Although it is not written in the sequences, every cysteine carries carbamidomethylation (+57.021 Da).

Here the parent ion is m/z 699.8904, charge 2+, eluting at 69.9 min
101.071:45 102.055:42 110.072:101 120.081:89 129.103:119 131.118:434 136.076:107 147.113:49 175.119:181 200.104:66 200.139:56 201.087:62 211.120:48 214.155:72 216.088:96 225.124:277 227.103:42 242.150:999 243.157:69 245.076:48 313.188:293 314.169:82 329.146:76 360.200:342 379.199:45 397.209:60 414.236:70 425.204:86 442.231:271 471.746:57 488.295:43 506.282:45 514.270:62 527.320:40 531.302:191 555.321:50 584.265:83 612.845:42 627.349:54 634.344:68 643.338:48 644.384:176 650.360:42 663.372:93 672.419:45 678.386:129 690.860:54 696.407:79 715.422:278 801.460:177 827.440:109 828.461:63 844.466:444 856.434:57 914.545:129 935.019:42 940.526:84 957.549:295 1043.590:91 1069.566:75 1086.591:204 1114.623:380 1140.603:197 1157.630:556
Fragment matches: 175.119 = y1, 360.200 = y3, 531.302 = y4, 644.384 = y5, 715.422 = y6, 844.466 = y7, 957.549 = y8, 1086.591 = y9, 1157.630 = y10, 242.150 = b2, 313.188 = b3, 442.231 = b4, 514.270 = y4-17, 827.440 = y7-17, 940.526 = y8-17, 1069.566 = y9-17, 1140.603 = y10-17, 634.344 = y11-18^2, 225.124 = b2-17, 425.204 = b4-17, 214.155 = a2, 414.236 = a4, 200.104 = int(QA), 201.087 = int(AE), 314.169 = int(AEI), 329.146 = int(QAE), 101.071 = immonium Q, 102.055 = immonium E
Rank 1: LQAEIEALK(carb)GQR, good
Calculated monoisotopic mass: 1397.7627 Da
Matched intensity: 64%
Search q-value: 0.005
Protein: Keratin, type II cytoskeletal 8 (Krt8, P11679)
Observed mass: 1397.766 Da
Order not shown by the fragments: L1-Q2, G10-Q11

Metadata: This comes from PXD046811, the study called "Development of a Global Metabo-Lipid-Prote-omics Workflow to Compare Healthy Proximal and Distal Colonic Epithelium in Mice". Taxon: Mus musculus. Recorded for this sample: genotype: wild type; health: healthy. The proteins were cleaved with trypsin. The instrument was Q Exactive HF-X, and the fragmentation method was HCD.